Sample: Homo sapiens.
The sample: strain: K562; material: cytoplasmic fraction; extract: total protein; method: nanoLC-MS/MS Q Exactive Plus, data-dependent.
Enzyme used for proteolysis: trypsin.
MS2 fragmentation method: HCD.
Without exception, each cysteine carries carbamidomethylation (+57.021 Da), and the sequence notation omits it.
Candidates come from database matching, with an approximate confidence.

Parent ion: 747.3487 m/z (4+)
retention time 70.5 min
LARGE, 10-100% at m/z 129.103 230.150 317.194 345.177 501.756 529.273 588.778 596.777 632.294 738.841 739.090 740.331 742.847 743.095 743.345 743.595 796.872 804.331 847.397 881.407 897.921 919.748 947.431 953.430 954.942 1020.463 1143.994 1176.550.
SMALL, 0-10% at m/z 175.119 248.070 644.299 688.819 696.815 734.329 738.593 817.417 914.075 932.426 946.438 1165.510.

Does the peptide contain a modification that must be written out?
Yep: deamidation on N3.

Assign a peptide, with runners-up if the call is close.
KTN(deam)GKGISCMNTTLSESPFKCDPDAAR - secure

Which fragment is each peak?
y5: 529.273
precursor-NH3^4 13C: 743.345
precursor-NH3^4 13C2: 743.595
y15^2: 847.397
y16^2: 897.921
precursor-NH3^4: 743.095
y13^2: 740.331
y14^2: 796.872
y17^2: 954.942
y11^2: 632.294
y3: 317.194
y26^3: 953.430
b3: 345.177
y24^3: 881.407
y7: 804.331
precursor-H2O^4: 742.847
y25^3: 919.748
y10^2: 588.778
y18^2: 1020.463
b2: 230.150
b11^2: 596.777
y20^2: 1143.994
y10: 1176.550
y17-NH3^2: 946.438
b13-H2O^2: 688.819
y12^2: 696.815
y6: 644.299
internal SC: 248.070
y8: 932.426
y1: 175.119